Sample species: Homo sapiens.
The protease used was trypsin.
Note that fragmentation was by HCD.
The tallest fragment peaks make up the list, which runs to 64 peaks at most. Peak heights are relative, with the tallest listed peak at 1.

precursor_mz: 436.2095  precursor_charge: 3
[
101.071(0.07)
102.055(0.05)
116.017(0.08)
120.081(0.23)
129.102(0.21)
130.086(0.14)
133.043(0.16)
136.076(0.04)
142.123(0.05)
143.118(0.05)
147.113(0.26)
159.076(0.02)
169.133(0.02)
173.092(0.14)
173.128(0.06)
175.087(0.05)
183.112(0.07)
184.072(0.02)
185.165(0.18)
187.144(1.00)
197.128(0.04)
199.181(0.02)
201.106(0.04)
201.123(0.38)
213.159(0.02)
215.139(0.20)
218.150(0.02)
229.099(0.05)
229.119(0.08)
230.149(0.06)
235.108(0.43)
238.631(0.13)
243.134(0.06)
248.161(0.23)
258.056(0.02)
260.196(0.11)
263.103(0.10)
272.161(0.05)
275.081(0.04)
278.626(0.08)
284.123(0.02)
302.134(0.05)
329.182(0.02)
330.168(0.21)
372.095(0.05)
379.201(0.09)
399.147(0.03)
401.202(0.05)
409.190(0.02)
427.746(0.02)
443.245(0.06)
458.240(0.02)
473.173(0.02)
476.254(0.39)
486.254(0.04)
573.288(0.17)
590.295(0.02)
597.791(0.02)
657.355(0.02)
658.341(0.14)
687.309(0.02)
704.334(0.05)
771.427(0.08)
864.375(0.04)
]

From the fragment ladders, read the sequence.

The precursor's neutral mass is 1305.607 Da, given m/z 436.2095 and charge 3+.

Take water plus a proton (19.018) as the start and read the y series from the C-terminus:
y1 147.113: +128.095 = K
y2 248.161: +101.048 = T
y3 379.201: +131.040 = M
y4 476.254: +97.053 = P
y5 590.295: +114.041 = N
y6 704.334: +114.039 = N
y7 864.375: +160.041 = C(+57.02)
Remaining mass between the last y ion and MH+: 442.24 = residues not identified by this step

b-ion series, N-terminus onward, starting at 1.007 (a proton):
b2 215.139: +214.132 = a mass that would fit L/I + T
b3 330.168: +115.029 = D

The complement of y 864.375 lies 113.08 from b 330.168: L/I

These steps get as far as [214.132 Da]DLC(+57.02)NNPMTK, leaving the gaps open. Mass does not tell L from I, so L stands for either.

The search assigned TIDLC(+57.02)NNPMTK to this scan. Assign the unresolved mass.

214.132 Da is TI, whose residues add up to 214.132.
Whole peptide: calculated 1305.606 Da, measured 1305.607.

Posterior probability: 0.99
What each peak is: 129.10 -> y1-H2O; 130.09 -> y1-NH3; 133.04 -> Imm-C(cam); 147.11 -> y1; 187.14 -> a2; 197.13 -> b2-H2O; 201.11 -> int PM-CO; 201.12 -> int ID-CO; 215.14 -> b2; 229.10 -> int PM; 229.12 -> int ID; 230.15 -> y2-H2O; 238.63 -> y4++; 248.16 -> y2; 275.08 -> int C(+57.02)N; 330.17 -> b3; 379.20 -> y3; 458.24 -> y4-H2O; 476.25 -> y4; 590.30 -> y5; 687.31 -> y6-NH3; 704.33 -> y6; 864.38 -> y7